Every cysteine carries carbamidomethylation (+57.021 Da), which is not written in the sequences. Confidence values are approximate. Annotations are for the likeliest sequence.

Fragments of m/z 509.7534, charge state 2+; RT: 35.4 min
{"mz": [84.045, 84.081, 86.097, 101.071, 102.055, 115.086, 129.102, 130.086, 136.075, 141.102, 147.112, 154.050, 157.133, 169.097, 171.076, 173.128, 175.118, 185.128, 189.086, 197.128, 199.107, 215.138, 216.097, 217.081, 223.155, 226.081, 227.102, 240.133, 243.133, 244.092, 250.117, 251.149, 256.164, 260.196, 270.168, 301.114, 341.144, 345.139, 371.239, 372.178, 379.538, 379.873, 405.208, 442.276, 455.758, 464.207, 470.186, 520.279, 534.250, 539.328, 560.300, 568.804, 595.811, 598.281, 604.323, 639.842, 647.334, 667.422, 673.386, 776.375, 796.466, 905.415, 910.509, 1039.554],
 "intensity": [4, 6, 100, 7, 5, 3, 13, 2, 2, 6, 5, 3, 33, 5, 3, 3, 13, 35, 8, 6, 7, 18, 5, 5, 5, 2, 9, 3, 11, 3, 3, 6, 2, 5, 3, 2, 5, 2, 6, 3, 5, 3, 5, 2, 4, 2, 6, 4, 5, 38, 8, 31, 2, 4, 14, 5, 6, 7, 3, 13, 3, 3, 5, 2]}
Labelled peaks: 175.118 is y1 | 405.208 is y3 | 534.250 is y4 | 647.334 is y5 | 776.375 is y6 | 905.415 is y7 | 243.133 is b2 | 372.178 is b3 | 215.138 is a2 | 84.045 is imm(E-H2O) | 86.097 is imm(L/I) | 102.055 is imm(E)
Proposed peptides:
* LEEIETER (99%)
Modifications: none; Formula: C42H71N11O18; Mass error: -5.5 ppm; Taxon: Saccharomyces cerevisiae; Residues the ladder does not order: T6-E7

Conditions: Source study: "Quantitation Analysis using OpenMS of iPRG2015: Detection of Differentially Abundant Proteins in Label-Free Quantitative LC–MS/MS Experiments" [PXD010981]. The sample material stems from Saccharomyces cerevisiae. Sample details: strain: S288c (ATCC 204508); material: tryptic digest of whole cells with spiked-in protein digests; spike-in mixture: sample 1. Enzymatic digestion was performed using trypsin. Instrument = Q Exactive; fragmentation = HCD.